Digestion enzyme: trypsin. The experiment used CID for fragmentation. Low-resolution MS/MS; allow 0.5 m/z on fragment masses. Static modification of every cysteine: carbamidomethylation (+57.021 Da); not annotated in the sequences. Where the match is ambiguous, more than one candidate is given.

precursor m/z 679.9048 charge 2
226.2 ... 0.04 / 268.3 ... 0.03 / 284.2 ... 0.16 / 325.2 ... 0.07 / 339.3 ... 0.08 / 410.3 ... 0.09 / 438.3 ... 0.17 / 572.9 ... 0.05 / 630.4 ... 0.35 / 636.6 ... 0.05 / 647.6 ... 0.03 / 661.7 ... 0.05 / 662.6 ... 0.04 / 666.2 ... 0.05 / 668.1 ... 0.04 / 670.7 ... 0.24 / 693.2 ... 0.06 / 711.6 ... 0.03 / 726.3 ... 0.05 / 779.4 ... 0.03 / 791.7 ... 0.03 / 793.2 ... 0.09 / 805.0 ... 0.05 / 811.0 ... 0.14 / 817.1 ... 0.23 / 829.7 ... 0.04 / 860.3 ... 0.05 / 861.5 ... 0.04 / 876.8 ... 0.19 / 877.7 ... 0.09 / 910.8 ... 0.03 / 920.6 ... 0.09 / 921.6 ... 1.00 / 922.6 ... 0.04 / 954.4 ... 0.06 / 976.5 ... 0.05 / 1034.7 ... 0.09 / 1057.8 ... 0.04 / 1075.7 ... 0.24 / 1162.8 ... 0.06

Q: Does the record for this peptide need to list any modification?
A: Yes, report a heavy SILAC label on R12.

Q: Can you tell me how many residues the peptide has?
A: A total of 12 residues.

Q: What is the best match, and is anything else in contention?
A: VPQIPLNVVDVR(+10.01)
ID confidence: very high, 99%

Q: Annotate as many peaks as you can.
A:
  284.2 y2
  325.2 b3
  410.3 a4
  438.3 b4
  572.9 y10-H2O²⁺
  630.4 y11²⁺
  670.7 prec-H2O²⁺
  711.6 y6
  921.6 y8
  922.6 y8+i
  1034.7 y9
  1075.7 b10
  1162.8 y10

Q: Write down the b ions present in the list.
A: b3, b4 and b10.

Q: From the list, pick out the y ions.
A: y2, y6, y8, y9, y10 and y11.

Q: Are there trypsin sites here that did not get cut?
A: It has none.